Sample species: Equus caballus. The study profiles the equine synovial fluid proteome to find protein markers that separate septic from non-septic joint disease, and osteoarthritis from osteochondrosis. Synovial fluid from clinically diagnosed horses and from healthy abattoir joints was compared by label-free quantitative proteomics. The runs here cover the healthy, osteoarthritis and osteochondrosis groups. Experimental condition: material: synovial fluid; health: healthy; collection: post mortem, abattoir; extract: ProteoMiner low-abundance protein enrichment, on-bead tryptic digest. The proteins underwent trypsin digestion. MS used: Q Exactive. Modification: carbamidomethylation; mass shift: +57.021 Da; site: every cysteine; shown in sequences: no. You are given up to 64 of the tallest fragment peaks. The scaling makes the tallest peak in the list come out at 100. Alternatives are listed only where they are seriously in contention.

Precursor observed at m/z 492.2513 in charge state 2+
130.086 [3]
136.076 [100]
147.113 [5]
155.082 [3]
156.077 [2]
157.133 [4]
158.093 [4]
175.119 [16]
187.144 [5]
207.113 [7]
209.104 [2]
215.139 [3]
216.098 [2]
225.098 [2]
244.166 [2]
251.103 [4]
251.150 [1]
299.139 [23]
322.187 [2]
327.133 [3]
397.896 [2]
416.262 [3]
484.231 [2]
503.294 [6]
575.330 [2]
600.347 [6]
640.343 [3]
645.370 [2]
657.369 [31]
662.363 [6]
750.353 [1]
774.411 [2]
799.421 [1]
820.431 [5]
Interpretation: YYGPSGALR
Confidence: confident, 99%
Modifications: none | Backbone bonds with an ion: 6 of 8 | Protein: Transferrin (TF, F6PKE1) | Residues: 492-500 | Protein's organism: Equus caballus | Measured neutral mass: 982.488 Da
Annotation: 136.076 imm. Y | 155.082 GP internal | 158.093 y1-NH3+ | 175.119 y1+ | 216.098 SGA internal | 299.139 a2+ | 327.133 b2+ | 416.262 y4+ | 503.294 y5+ | 600.347 y6+ | 640.343 y7-NH3+ | 657.369 y7+ | 820.431 y8+